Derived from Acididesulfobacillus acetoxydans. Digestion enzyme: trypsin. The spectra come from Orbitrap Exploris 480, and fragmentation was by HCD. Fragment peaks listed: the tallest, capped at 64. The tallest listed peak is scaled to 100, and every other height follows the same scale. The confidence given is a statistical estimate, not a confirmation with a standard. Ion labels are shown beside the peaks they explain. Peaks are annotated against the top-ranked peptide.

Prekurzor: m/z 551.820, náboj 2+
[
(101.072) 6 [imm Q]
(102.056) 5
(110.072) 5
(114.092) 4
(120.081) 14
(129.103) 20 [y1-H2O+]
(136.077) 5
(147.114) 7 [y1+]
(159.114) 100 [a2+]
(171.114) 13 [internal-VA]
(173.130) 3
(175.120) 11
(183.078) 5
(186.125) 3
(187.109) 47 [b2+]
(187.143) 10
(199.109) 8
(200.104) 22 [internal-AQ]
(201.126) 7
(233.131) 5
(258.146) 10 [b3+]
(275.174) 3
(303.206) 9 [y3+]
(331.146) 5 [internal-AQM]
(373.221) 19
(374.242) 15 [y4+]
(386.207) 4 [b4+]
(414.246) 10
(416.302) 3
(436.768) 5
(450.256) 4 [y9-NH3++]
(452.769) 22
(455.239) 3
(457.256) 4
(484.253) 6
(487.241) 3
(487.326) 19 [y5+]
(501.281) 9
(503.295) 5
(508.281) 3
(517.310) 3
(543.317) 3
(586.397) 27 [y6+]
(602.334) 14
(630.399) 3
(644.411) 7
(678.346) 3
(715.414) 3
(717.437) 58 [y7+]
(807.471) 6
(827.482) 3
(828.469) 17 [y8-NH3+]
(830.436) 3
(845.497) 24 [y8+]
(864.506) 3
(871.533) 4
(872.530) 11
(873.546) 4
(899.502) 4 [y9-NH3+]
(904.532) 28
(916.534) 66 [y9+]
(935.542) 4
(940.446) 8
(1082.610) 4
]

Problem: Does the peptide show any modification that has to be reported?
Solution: Modifications to report: none.

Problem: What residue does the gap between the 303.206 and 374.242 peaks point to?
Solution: They sit 71.036 apart, and that matches alanine (A) (residue mass 71.037).

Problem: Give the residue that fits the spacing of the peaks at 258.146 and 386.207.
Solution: With a residue mass of 128.059, glutamine (Q) matches the gap of 128.061.

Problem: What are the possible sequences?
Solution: SVAQMVLAGVK
Estimated confidence: near certain, 99%
Close rivals: none close
Further peaks fit a co-eluting peptide: GKYTVEFDLTQPTR, charge 3, m/z 552.29; its peaks: y1+ 175.120, b2+ 186.125, y3+ 373.221, y4+ 501.281, y5+ 602.334, b6+ 678.346, y6+ 715.414, b8+ 940.446